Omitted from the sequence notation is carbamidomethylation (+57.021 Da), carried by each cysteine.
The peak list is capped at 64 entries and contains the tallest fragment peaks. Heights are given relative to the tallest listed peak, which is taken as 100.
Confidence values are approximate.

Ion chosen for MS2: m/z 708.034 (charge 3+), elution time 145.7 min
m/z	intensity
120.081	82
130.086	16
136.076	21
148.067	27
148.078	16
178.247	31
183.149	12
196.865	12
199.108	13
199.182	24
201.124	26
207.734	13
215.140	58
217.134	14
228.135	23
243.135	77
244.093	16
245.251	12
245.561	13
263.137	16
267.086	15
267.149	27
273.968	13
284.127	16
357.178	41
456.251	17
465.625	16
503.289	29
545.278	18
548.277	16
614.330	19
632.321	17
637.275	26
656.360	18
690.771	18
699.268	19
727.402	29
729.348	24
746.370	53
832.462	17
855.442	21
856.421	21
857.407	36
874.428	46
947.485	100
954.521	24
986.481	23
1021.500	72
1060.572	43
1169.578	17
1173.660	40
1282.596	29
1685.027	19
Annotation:
ion	m/z
Imm-F	120.081
y1-NH3	130.086
int. SL	201.124
a2	215.140
int. LN	228.135
b2	243.135
int. EN	244.093
b3	357.178
b4	456.251
y4	503.289
y5	632.321
b6	656.360
b7	727.402
y6-NH3	729.348
y6	746.370
y7-H2O	856.421
y7-NH3	857.407
y7	874.428
b9	954.521
y8	1021.500
y10	1282.596
Proposed sequence: LENVSLALNFFQNEENIK
Probability correct: 0.99
Other possibilities: none found
Modifications: none
Calculated monoisotopic mass: 2121.0742 Da
Bonds covered: 12 of 17
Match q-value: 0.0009
Protein match: Calponin-homology (CH) domain-containing protein (fln-1, U4PBJ9)
Taxon: Caenorhabditis elegans
Measured neutral mass: 2121.080 Da
Residues the ladder does not order: L1-E2, S5-L6, E15-K18

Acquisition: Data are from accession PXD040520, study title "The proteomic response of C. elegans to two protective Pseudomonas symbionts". The sample comes from Caenorhabditis elegans. The sample: material: whole body; genotype: wild type; treatment: Escherichia coli OP50 (control); time: 12 h post L4 (young adult); medium: peptone-free medium plates. The proteins underwent trypsin digestion. The spectra come from Orbitrap Fusion Lumos, and fragmentation was by HCD.